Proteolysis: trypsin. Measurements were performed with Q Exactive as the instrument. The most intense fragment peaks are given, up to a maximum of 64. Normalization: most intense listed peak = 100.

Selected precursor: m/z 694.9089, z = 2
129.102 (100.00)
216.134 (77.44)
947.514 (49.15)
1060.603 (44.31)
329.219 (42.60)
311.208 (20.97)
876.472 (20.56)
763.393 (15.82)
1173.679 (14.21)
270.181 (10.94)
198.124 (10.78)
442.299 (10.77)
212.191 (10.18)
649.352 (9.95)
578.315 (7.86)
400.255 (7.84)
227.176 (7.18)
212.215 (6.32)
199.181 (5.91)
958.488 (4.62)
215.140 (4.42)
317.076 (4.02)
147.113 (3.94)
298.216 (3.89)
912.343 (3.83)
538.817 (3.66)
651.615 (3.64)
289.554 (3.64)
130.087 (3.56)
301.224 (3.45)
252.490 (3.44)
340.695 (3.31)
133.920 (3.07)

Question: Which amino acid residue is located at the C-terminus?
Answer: Lysine, i.e. K.

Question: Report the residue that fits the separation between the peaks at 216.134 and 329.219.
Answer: Taking the difference yields 113.085, in agreement with leucine or isoleucine (L/I), residue mass 113.084.

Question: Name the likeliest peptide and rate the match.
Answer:
* SKIIAINAGSSSLK	0.99

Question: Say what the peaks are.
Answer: 129.102 (y1-H2O) | 130.087 (y1-NH3) | 147.113 (y1) | 198.124 (b2-H2O) | 199.181 (internal II-CO) | 216.134 (b2) | 227.176 (internal II) | 301.224 (a3) | 311.208 (b3-H2O) | 329.219 (b3) | 442.299 (b4) | 578.315 (y6) | 649.352 (y7) | 763.393 (y8) | 876.472 (y9) | 947.514 (y10) | 1060.603 (y11) | 1173.679 (y12)